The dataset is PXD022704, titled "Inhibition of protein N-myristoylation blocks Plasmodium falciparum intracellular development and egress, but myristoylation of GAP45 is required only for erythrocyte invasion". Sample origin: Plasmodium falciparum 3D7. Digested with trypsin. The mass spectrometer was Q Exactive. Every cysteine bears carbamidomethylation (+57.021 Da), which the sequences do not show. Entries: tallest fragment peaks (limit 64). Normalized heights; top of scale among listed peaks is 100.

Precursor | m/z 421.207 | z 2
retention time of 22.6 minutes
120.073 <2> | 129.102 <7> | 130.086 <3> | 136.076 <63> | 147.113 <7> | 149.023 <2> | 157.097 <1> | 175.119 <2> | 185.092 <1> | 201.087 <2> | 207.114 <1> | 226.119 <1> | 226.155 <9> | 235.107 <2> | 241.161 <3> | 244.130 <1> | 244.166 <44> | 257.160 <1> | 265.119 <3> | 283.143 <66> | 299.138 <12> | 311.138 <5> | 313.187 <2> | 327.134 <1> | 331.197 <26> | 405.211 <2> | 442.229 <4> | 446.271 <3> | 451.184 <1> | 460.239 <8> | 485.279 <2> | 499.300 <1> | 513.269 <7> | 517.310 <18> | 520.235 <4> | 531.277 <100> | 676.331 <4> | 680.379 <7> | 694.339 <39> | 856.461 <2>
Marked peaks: 147.113 [y1] | 244.166 [y2] | 331.197 [y3] | 460.239 [y4] | 531.277 [y5] | 694.339 [y6] | 311.138 [b2] | 129.102 [y1-H2O] | 130.086 [y1-NH3] | 226.155 [y2-H2O] | 313.187 [y3-H2O] | 442.229 [y4-H2O] | 513.269 [y5-H2O] | 676.331 [y6-H2O] | 283.143 [a2] | 157.097 [internal-SP-CO] | 185.092 [internal-SP] | 201.087 [internal-AE] | 207.114 [internal-YA-CO] | 235.107 [internal-YA] | 451.184 [internal-YAES] | 136.076 [imm(Y)]
Rank 1: FYAESPK - firm, 99%
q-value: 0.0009; Measured neutral mass: 840.399 Da